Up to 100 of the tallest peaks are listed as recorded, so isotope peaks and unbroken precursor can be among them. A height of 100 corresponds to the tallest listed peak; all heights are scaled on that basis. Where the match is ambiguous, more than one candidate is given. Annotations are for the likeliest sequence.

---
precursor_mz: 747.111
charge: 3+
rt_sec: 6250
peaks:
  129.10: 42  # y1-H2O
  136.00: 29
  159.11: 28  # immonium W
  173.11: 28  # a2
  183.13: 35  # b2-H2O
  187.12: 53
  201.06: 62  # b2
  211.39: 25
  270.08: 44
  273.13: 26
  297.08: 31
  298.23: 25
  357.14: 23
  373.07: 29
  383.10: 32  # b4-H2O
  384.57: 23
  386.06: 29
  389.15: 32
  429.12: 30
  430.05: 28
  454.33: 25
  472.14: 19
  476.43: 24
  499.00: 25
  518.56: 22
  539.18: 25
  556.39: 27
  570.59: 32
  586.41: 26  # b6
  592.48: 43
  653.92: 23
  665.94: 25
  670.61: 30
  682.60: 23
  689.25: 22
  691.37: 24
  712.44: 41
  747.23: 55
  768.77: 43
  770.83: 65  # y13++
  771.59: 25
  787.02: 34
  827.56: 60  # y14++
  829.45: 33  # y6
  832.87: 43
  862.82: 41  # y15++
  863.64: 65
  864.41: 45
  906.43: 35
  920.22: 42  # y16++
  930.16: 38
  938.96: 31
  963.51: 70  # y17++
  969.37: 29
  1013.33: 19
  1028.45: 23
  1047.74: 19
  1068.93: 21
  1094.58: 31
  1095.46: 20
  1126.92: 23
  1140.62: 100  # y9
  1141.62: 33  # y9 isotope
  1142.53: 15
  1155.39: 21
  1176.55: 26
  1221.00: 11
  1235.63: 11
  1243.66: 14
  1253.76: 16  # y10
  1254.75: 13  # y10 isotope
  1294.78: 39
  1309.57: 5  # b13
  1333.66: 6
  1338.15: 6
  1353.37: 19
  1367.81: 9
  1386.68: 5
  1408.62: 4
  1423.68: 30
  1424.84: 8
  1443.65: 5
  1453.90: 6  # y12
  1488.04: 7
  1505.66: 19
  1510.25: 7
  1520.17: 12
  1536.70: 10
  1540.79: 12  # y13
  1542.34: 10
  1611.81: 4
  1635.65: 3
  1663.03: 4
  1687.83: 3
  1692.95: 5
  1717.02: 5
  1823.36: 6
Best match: LSLSNAISTVLPLTQLRWVK
P(correct): 99%
Calculated mass: 2238.3100 Da; Explained intensity: 30%; Order not shown by the fragments: L1-S2, T9-V10, P12-L13, Q15-K20

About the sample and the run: The sample originates from Mus musculus. Sample details: strain: Swiss; material: brain synaptic membrane fraction; time: postnatal day 15; extract: co-immunoprecipitation, on-bead tryptic digest. Digestion enzyme: trypsin. Instrument used: Orbitrap Fusion. Fragmentation used: HCD. The fragment scans are low resolution (about ±0.5 m/z).